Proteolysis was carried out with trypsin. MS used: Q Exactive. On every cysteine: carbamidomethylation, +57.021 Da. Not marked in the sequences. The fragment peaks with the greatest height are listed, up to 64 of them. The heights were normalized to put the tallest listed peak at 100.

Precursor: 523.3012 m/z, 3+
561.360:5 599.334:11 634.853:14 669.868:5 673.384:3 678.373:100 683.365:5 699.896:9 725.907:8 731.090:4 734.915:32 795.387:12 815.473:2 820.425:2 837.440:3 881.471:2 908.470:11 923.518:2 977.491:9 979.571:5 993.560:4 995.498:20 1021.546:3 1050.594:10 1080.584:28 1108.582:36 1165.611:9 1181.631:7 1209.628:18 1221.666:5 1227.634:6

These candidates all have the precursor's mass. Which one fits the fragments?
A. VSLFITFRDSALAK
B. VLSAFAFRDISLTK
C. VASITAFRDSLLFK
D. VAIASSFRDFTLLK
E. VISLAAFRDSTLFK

B; VLSAFAFRDISLTK.

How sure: 99%
Ions assigned: 561.36: y5+ | 1050.59: y9+ | 599.33: y10++ +F | 634.85: y11++ +A | 678.37: y12++ +S | 734.92: y13++ +L | 725.91: y13-H2O++